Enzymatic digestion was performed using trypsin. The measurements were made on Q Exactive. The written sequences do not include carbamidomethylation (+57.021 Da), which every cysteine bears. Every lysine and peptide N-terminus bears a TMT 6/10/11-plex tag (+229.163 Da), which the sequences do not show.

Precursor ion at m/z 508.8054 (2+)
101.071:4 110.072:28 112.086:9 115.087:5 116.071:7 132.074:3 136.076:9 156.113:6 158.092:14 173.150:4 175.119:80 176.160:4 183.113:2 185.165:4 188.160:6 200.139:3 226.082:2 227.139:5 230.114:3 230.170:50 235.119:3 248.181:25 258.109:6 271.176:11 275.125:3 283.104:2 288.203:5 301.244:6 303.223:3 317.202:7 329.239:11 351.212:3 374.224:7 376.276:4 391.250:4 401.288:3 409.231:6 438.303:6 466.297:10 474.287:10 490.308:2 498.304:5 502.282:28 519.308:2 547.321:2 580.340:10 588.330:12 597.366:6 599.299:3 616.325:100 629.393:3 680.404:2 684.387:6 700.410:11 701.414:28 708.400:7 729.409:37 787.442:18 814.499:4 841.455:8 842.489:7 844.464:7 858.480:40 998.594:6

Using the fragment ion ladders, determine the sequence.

With a charge of 2+, the precursor at m/z 508.8054 amounts to 1015.596 Da as a neutral molecule.

Take water plus a proton (19.018) as the start and read the y series from the C-terminus:
y1 175.119: +156.101 = R
y2 288.203: +113.084 = L/I
y3 401.288: +113.085 = L/I
y? 700.410: +299.122 = an open gap
Taking the last y ion from MH+ leaves 316.19 = S with the terminal +229.16

In the b series, reading runs from the N-terminus and begins at a proton (1.007):
b1 317.202: +316.195 = S with the terminal +229.16
b2 374.224: +57.022 = G
b3 502.282: +128.058 = Q
b4 616.325: +114.043 = N
b5 729.409: +113.084 = L/I
b6 842.489: +113.080 = L/I
(MH+ - H2O) less the final b ion: 156.10 = R

The peptide that matches is SGQNILR, with a calculated mass of 1015.598 Da. Telling L from I takes more than these masses.

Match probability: 0.99
Peak identities: imm(Q) = 101.071; imm(R-NH3) = 112.086; y1-NH3 = 158.092; y1 = 175.119; intact tag = 230.170; y2-NH3 = 271.176; y2 = 288.203; b1 = 317.202; b2 = 374.224; y3 = 401.288; a3 = 474.287; y4-NH3 = 498.304; b3 = 502.282; a4 = 588.330; b4-NH3 = 599.299; b4 = 616.325; y6 = 700.410; a5 = 701.414; b5 = 729.409; a6 = 814.499; b6 = 842.489